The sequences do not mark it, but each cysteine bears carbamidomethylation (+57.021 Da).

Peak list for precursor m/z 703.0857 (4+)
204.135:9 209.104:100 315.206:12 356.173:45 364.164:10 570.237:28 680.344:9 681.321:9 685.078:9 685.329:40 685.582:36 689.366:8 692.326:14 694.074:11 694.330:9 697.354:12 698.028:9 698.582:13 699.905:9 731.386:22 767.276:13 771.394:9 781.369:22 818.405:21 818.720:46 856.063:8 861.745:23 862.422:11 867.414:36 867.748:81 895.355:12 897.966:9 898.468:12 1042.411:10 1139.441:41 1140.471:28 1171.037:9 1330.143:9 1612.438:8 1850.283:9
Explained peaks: 204.14 (y2), 209.10 (b2), 356.17 (b3), 364.16 (y3), 570.24 (y9++), 685.08 (y22++++), 685.33 (y22++++ 13C), 685.58 (y22++++ 13C2), 692.33 (y17+++), 698.58 (prec-NH3++++), 767.28 (y6), 771.39 (b13++), 818.41 (y20+++), 862.42 (b7), 867.41 (y21+++), 867.75 (y21+++ 13C), 895.36 (y7), 1042.41 (y8)
Top hit: AHFIQHQRVHTGEKPFQCNECGK via the M+1 peak [probable, 90%]
PTMs: only the fixed ones
Molecular formula: C120H182N40O35S2
Calculated monoisotopic mass: 2807.3133 Da
Share of listed intensity explained: 60%
Cleavages seen: 12 of 22
Protein: Zinc finger protein 189 (ZNF189, O75820)
Organism: Homo sapiens
Observed mass: 2808.314 Da (M+1 peak)
Order not fixed by the main ion series: I4-H6, R8-E13, C18-E20, G22-K23

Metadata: This sample is of Homo sapiens origin. Experimental condition: strain: U2OS; treatment: untreated; time: 0 h; extract: His10-SUMO-2 conjugate purification (denaturing). Proteins were digested with trypsin. How were the ions fragmented? By HCD.